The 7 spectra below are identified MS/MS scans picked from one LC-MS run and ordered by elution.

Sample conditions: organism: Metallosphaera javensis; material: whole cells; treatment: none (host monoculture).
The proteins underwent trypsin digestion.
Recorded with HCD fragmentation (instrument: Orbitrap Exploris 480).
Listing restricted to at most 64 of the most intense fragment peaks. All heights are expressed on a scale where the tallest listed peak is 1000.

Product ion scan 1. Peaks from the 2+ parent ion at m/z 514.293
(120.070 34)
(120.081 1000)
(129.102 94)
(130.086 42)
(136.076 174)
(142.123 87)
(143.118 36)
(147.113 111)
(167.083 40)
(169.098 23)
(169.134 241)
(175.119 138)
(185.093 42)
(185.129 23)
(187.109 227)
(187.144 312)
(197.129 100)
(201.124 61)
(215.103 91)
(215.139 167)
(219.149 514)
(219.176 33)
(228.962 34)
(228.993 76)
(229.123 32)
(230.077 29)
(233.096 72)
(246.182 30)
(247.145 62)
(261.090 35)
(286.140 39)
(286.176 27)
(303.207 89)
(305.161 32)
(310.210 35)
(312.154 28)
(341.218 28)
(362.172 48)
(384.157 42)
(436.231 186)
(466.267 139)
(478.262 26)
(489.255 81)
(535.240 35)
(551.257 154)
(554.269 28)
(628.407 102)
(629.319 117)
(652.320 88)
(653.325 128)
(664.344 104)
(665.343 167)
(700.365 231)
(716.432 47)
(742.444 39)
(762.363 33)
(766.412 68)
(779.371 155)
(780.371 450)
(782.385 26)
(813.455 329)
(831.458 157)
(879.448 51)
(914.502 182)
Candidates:
  ITLAYYGVK | 99%
Neutral mass: 1026.571 Da
Fragment annotation:
(120.070 34) unassigned
(120.081 1000) unassigned
(129.102 94) y1-H2O
(130.086 42) y1-NH3
(136.076 174) immonium Y
(142.123 87) unassigned
(143.118 36) unassigned
(147.113 111) y1
(167.083 40) unassigned
(169.098 23) unassigned
(169.134 241) unassigned
(175.119 138) unassigned
(185.093 42) unassigned
(185.129 23) unassigned
(187.109 227) unassigned
(187.144 312) a2
(197.129 100) b2-H2O
(201.124 61) unassigned
(215.103 91) unassigned
(215.139 167) b2
(219.149 514) unassigned
(219.176 33) unassigned
(228.962 34) unassigned
(228.993 76) unassigned
(229.123 32) unassigned
(230.077 29) unassigned
(233.096 72) unassigned
(246.182 30) y2
(247.145 62) unassigned
(261.090 35) unassigned
(286.140 39) unassigned
(286.176 27) y3-NH3
(303.207 89) y3
(305.161 32) unassigned
(310.210 35) b3-H2O
(312.154 28) unassigned
(341.218 28) unassigned
(362.172 48) unassigned
(384.157 42) int YYG
(436.231 186) unassigned
(466.267 139) y4
(478.262 26) unassigned
(489.255 81) unassigned
(535.240 35) unassigned
(551.257 154) unassigned
(554.269 28) unassigned
(628.407 102) unassigned
(629.319 117) unassigned
(652.320 88) unassigned
(653.325 128) unassigned
(664.344 104) unassigned
(665.343 167) unassigned
(700.365 231) y6
(716.432 47) unassigned
(742.444 39) unassigned
(762.363 33) unassigned
(766.412 68) unassigned
(779.371 155) unassigned
(780.371 450) unassigned
(782.385 26) unassigned
(813.455 329) y7
(831.458 157) unassigned
(879.448 51) unassigned
(914.502 182) y8

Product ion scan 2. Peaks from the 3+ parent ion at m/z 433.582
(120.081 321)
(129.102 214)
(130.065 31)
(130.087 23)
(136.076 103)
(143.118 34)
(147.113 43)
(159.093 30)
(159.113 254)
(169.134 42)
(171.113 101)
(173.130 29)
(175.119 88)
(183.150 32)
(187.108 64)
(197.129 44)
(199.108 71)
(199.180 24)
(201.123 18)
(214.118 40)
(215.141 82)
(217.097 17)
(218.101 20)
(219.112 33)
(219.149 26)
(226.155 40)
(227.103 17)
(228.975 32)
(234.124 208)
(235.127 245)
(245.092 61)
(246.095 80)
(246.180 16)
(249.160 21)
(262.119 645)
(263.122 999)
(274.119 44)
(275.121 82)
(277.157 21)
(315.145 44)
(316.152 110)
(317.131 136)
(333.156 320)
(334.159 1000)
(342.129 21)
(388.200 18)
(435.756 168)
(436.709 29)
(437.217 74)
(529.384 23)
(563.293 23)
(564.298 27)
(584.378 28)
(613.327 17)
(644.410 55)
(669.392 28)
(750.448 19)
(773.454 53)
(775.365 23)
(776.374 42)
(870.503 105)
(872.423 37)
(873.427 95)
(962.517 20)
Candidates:
  SVEIPEDILKR | 90%
Neutral mass: 1297.724 Da
Fragment annotation:
(120.081 321) unassigned
(129.102 214) unassigned
(130.065 31) unassigned
(130.087 23) unassigned
(136.076 103) unassigned
(143.118 34) unassigned
(147.113 43) unassigned
(159.093 30) unassigned
(159.113 254) a2
(169.134 42) unassigned
(171.113 101) unassigned
(173.130 29) unassigned
(175.119 88) y1
(183.150 32) unassigned
(187.108 64) b2
(197.129 44) unassigned
(199.108 71) unassigned
(199.180 24) unassigned
(201.123 18) unassigned
(214.118 40) unassigned
(215.141 82) unassigned
(217.097 17) unassigned
(218.101 20) unassigned
(219.112 33) unassigned
(219.149 26) unassigned
(226.155 40) unassigned
(227.103 17) unassigned
(228.975 32) unassigned
(234.124 208) unassigned
(235.127 245) unassigned
(245.092 61) unassigned
(246.095 80) unassigned
(246.180 16) unassigned
(249.160 21) unassigned
(262.119 645) unassigned
(263.122 999) unassigned
(274.119 44) unassigned
(275.121 82) unassigned
(277.157 21) unassigned
(315.145 44) unassigned
(316.152 110) b3
(317.131 136) unassigned
(333.156 320) unassigned
(334.159 1000) unassigned
(342.129 21) unassigned
(388.200 18) unassigned
(435.756 168) y7++
(436.709 29) unassigned
(437.217 74) unassigned
(529.384 23) y4
(563.293 23) unassigned
(564.298 27) unassigned
(584.378 28) unassigned
(613.327 17) unassigned
(644.410 55) y5
(669.392 28) unassigned
(750.448 19) unassigned
(773.454 53) y6
(775.365 23) unassigned
(776.374 42) unassigned
(870.503 105) y7
(872.423 37) unassigned
(873.427 95) unassigned
(962.517 20) unassigned

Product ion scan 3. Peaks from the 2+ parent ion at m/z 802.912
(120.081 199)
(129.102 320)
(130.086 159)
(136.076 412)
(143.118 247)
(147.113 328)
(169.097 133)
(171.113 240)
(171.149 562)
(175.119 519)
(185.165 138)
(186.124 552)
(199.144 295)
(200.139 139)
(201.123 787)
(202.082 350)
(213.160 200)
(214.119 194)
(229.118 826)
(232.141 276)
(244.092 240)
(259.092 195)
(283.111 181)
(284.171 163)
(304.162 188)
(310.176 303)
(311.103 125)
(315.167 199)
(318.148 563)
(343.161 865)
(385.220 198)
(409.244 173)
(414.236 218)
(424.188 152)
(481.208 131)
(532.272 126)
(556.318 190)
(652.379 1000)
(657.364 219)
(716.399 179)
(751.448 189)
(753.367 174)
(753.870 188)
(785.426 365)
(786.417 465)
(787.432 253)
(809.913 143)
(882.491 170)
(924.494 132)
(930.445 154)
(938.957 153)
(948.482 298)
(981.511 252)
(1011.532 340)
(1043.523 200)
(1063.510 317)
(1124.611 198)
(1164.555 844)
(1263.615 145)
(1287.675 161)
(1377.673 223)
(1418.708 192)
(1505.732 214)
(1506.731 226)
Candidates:
  AVM(ox)YLEMVPGITHK | 99%
Neutral mass: 1603.809 Da
Fragment annotation:
(120.081 199) unassigned
(129.102 320) y1-H2O
(130.086 159) y1-NH3
(136.076 412) immonium Y
(143.118 247) a2
(147.113 328) y1
(169.097 133) unassigned
(171.113 240) b2
(171.149 562) unassigned
(175.119 519) unassigned
(185.165 138) unassigned
(186.124 552) unassigned
(199.144 295) unassigned
(200.139 139) unassigned
(201.123 787) unassigned
(202.082 350) unassigned
(213.160 200) unassigned
(214.119 194) unassigned
(229.118 826) unassigned
(232.141 276) unassigned
(244.092 240) unassigned
(259.092 195) unassigned
(283.111 181) unassigned
(284.171 163) y2
(304.162 188) unassigned
(310.176 303) unassigned
(311.103 125) unassigned
(315.167 199) unassigned
(318.148 563) b3
(343.161 865) unassigned
(385.220 198) y3
(409.244 173) unassigned
(414.236 218) unassigned
(424.188 152) int M(ox)YL
(481.208 131) b4
(532.272 126) unassigned
(556.318 190) unassigned
(652.379 1000) y6
(657.364 219) unassigned
(716.399 179) unassigned
(751.448 189) y7
(753.367 174) unassigned
(753.870 188) unassigned
(785.426 365) unassigned
(786.417 465) unassigned
(787.432 253) unassigned
(809.913 143) unassigned
(882.491 170) y8
(924.494 132) unassigned
(930.445 154) unassigned
(938.957 153) unassigned
(948.482 298) unassigned
(981.511 252) unassigned
(1011.532 340) y9
(1043.523 200) b10-CH4SO
(1063.510 317) unassigned
(1124.611 198) y10
(1164.555 844) unassigned
(1263.615 145) unassigned
(1287.675 161) y11
(1377.673 223) unassigned
(1418.708 192) unassigned
(1505.732 214) unassigned
(1506.731 226) unassigned

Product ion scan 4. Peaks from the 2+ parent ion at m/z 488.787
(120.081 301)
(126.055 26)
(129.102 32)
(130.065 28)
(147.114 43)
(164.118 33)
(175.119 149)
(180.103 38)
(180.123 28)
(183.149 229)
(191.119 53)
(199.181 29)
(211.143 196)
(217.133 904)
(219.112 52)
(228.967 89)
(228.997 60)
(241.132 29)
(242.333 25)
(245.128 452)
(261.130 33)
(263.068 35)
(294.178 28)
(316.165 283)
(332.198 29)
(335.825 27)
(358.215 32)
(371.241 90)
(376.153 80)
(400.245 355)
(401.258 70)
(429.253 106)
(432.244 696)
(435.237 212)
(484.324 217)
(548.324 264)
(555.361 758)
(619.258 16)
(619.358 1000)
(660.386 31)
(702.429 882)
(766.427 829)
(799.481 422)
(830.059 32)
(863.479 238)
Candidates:
  IPFAILM(ox)R | 99%
Neutral mass: 975.559 Da
Fragment annotation:
(120.081 301) immonium F
(126.055 26) unassigned
(129.102 32) unassigned
(130.065 28) unassigned
(147.114 43) unassigned
(164.118 33) unassigned
(175.119 149) y1
(180.103 38) unassigned
(180.123 28) unassigned
(183.149 229) a2
(191.119 53) int FA-CO
(199.181 29) unassigned
(211.143 196) b2
(217.133 904) int PF-CO
(219.112 52) int FA
(228.967 89) unassigned
(228.997 60) unassigned
(241.132 29) unassigned
(242.333 25) unassigned
(245.128 452) int PF
(261.130 33) unassigned
(263.068 35) unassigned
(294.178 28) unassigned
(316.165 283) int PFA
(332.198 29) int FAI
(335.825 27) unassigned
(358.215 32) b3
(371.241 90) y3-CH4SO
(376.153 80) unassigned
(400.245 355) y7-CH4SO++
(401.258 70) a4
(429.253 106) b4
(432.244 696) y7++
(435.237 212) y3
(484.324 217) y4-CH4SO
(548.324 264) y4
(555.361 758) y5-CH4SO
(619.258 16) unassigned
(619.358 1000) y5
(660.386 31) unassigned
(702.429 882) y6-CH4SO
(766.427 829) y6
(799.481 422) y7-CH4SO
(830.059 32) unassigned
(863.479 238) y7

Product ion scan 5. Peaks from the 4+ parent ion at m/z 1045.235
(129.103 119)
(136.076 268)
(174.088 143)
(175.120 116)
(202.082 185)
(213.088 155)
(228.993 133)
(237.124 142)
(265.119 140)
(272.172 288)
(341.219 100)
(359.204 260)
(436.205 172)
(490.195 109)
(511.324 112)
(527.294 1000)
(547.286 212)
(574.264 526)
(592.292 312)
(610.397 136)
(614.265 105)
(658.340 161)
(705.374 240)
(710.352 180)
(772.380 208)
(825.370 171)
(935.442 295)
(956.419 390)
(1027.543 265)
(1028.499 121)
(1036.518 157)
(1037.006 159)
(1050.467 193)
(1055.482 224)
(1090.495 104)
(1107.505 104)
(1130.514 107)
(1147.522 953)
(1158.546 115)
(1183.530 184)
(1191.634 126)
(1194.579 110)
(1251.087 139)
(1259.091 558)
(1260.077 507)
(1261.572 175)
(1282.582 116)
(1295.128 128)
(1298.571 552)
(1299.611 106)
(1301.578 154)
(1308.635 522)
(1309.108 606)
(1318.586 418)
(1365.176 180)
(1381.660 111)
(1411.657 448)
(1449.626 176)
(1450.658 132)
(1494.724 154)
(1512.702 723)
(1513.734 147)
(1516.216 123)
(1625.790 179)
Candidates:
  NSYDDGIQTIKPASPTHGAGTFEEVLMGNPDYNMPGTPR | 90%
Neutral mass: 4176.911 Da
Fragment annotation:
(129.103 119) unassigned
(136.076 268) immonium Y
(174.088 143) a2
(175.120 116) y1
(202.082 185) b2
(213.088 155) int PD
(228.993 133) unassigned
(237.124 142) unassigned
(265.119 140) unassigned
(272.172 288) y2
(341.219 100) unassigned
(359.204 260) unassigned
(436.205 172) unassigned
(490.195 109) int NPDY
(511.324 112) unassigned
(527.294 1000) y5
(547.286 212) unassigned
(574.264 526) y10++
(592.292 312) unassigned
(610.397 136) unassigned
(614.265 105) unassigned
(658.340 161) y6
(705.374 240) unassigned
(710.352 180) unassigned
(772.380 208) y7
(825.370 171) unassigned
(935.442 295) y8
(956.419 390) unassigned
(1027.543 265) unassigned
(1028.499 121) unassigned
(1036.518 157) unassigned
(1037.006 159) unassigned
(1050.467 193) y9
(1055.482 224) unassigned
(1090.495 104) unassigned
(1107.505 104) b10
(1130.514 107) y10-NH3
(1147.522 953) y10
(1158.546 115) unassigned
(1183.530 184) unassigned
(1191.634 126) unassigned
(1194.579 110) b23++
(1251.087 139) unassigned
(1259.091 558) b24++
(1260.077 507) unassigned
(1261.572 175) y11
(1282.582 116) unassigned
(1295.128 128) unassigned
(1298.571 552) unassigned
(1299.611 106) b25-H2O++
(1301.578 154) y12-NH3
(1308.635 522) b25++
(1309.108 606) unassigned
(1318.586 418) y12
(1365.176 180) b26++
(1381.660 111) unassigned
(1411.657 448) unassigned
(1449.626 176) y13
(1450.658 132) b28-NH3++
(1494.724 154) unassigned
(1512.702 723) unassigned
(1513.734 147) unassigned
(1516.216 123) b29++
(1625.790 179) unassigned

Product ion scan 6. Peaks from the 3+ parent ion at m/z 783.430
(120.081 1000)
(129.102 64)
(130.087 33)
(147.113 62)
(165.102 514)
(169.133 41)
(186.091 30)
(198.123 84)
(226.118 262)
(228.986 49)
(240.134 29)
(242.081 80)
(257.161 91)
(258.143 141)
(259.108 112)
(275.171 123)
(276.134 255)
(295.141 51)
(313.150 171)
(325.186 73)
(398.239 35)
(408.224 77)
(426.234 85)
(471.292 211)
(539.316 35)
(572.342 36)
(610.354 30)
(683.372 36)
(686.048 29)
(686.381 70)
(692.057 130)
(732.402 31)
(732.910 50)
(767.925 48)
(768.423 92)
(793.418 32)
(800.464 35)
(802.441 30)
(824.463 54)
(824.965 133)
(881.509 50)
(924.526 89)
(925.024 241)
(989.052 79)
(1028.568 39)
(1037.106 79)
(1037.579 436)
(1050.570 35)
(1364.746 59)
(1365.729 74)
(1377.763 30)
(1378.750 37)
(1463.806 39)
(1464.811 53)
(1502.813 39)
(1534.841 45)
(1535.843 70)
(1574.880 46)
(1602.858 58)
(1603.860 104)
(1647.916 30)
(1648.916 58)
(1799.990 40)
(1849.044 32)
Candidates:
  FQPQSILAVASRPYAFTPVQK | 99%
Neutral mass: 2347.268 Da
Fragment annotation:
(120.081 1000) immonium F
(129.102 64) y1-H2O
(130.087 33) y1-NH3
(147.113 62) y1
(165.102 514) unassigned
(169.133 41) unassigned
(186.091 30) unassigned
(198.123 84) int QP-CO
(226.118 262) int QP
(228.986 49) unassigned
(240.134 29) unassigned
(242.081 80) unassigned
(257.161 91) y2-H2O
(258.143 141) y2-NH3
(259.108 112) b2-NH3
(275.171 123) y2
(276.134 255) b2
(295.141 51) int PQS-H2O
(313.150 171) int PQS
(325.186 73) int PVQ
(398.239 35) unassigned
(408.224 77) unassigned
(426.234 85) int PQSI
(471.292 211) y4
(539.316 35) int PQSIL
(572.342 36) y5
(610.354 30) int PQSILA
(683.372 36) unassigned
(686.048 29) unassigned
(686.381 70) unassigned
(692.057 130) unassigned
(732.402 31) y13++
(732.910 50) y13++ isotope
(767.925 48) y14++
(768.423 92) unassigned
(793.418 32) unassigned
(800.464 35) unassigned
(802.441 30) unassigned
(824.463 54) y15++
(824.965 133) unassigned
(881.509 50) unassigned
(924.526 89) y17++
(925.024 241) unassigned
(989.052 79) unassigned
(1028.568 39) b19-H2O++
(1037.106 79) unassigned
(1037.579 436) b19++
(1050.570 35) y9
(1364.746 59) y12
(1365.729 74) unassigned
(1377.763 30) b13-H2O
(1378.750 37) b13-NH3
(1463.806 39) y13
(1464.811 53) y13 isotope
(1502.813 39) unassigned
(1534.841 45) y14
(1535.843 70) y14 isotope
(1574.880 46) unassigned
(1602.858 58) unassigned
(1603.860 104) unassigned
(1647.916 30) y15
(1648.916 58) y15 isotope
(1799.990 40) unassigned
(1849.044 32) unassigned

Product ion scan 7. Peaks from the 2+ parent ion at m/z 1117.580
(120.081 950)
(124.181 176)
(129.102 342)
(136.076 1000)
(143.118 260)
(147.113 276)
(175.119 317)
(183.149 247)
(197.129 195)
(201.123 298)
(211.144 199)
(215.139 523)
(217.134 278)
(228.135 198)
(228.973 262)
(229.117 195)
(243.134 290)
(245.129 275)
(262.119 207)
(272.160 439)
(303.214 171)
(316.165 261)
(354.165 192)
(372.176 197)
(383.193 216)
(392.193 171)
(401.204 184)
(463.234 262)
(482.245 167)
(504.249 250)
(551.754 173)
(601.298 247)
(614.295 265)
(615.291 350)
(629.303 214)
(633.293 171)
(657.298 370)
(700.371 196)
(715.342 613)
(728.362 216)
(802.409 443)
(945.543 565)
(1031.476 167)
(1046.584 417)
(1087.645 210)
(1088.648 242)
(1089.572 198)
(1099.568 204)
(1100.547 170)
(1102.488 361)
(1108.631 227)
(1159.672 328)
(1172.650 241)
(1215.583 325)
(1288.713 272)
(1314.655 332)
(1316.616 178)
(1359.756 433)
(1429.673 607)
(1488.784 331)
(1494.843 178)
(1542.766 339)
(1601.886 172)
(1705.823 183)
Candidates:
  ELEFNLEAEITPDFQLVVK | 99%
Neutral mass: 2233.145 Da
Fragment annotation:
(120.081 950) immonium F
(124.181 176) unassigned
(129.102 342) y1-H2O
(136.076 1000) unassigned
(143.118 260) unassigned
(147.113 276) y1
(175.119 317) unassigned
(183.149 247) unassigned
(197.129 195) unassigned
(201.123 298) unassigned
(211.144 199) unassigned
(215.139 523) a2
(217.134 278) unassigned
(228.135 198) unassigned
(228.973 262) unassigned
(229.117 195) unassigned
(243.134 290) b2
(245.129 275) unassigned
(262.119 207) unassigned
(272.160 439) unassigned
(303.214 171) unassigned
(316.165 261) unassigned
(354.165 192) b3-H2O
(372.176 197) b3
(383.193 216) unassigned
(392.193 171) unassigned
(401.204 184) unassigned
(463.234 262) unassigned
(482.245 167) unassigned
(504.249 250) int LEFN
(551.754 173) unassigned
(601.298 247) int PDFQL
(614.295 265) unassigned
(615.291 350) unassigned
(629.303 214) unassigned
(633.293 171) b5
(657.298 370) unassigned
(700.371 196) int PDFQLV
(715.342 613) unassigned
(728.362 216) b6-H2O
(802.409 443) unassigned
(945.543 565) y8
(1031.476 167) unassigned
(1046.584 417) y9
(1087.645 210) unassigned
(1088.648 242) unassigned
(1089.572 198) unassigned
(1099.568 204) unassigned
(1100.547 170) unassigned
(1102.488 361) unassigned
(1108.631 227) unassigned
(1159.672 328) y10
(1172.650 241) unassigned
(1215.583 325) unassigned
(1288.713 272) y11
(1314.655 332) unassigned
(1316.616 178) unassigned
(1359.756 433) y12
(1429.673 607) unassigned
(1488.784 331) y13
(1494.843 178) unassigned
(1542.766 339) unassigned
(1601.886 172) y14
(1705.823 183) unassigned